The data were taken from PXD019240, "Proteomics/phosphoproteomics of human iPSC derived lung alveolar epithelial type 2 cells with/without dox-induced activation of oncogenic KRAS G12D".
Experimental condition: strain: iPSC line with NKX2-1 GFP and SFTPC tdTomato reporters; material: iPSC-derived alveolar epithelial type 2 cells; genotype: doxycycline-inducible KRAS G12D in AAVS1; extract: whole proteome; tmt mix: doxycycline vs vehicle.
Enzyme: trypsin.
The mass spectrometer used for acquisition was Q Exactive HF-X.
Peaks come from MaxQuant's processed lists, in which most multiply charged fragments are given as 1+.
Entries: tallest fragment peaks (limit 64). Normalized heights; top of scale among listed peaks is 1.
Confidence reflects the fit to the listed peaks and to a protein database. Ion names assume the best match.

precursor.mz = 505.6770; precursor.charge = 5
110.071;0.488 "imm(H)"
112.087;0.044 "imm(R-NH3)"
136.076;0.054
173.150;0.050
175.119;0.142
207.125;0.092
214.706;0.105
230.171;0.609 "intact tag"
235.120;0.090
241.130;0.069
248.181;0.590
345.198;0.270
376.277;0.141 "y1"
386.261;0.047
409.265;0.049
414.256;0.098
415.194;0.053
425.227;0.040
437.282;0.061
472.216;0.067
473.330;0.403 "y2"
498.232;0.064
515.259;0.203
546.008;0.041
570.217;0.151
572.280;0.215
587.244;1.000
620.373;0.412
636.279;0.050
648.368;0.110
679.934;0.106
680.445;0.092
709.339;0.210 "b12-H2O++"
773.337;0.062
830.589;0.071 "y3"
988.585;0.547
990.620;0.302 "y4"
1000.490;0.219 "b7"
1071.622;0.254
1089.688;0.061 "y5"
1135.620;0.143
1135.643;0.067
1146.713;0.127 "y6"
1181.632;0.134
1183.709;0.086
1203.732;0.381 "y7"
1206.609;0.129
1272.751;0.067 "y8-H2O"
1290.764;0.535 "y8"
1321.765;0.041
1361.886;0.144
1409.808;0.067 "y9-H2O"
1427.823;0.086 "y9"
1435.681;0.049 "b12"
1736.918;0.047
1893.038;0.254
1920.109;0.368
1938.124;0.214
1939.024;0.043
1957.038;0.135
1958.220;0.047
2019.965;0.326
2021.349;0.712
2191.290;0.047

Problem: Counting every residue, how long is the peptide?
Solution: Residue count: 17.

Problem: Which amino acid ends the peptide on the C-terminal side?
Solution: Residue: lysine (K).

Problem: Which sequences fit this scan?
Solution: [TMT6plex]-REEGDPSPHSGGVC[Carbamidomethyl]K[TMT6plex]PK[TMT6plex] (firm)

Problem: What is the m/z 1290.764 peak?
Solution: You are looking at y8 at m/z 1290.764, which corresponds to the last 8 residues (SGGVCKPK), charge 1+.

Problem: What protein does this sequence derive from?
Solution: Nuclear receptor corepressor 1 (NCOR1, O75376), residues 2309 to 2325.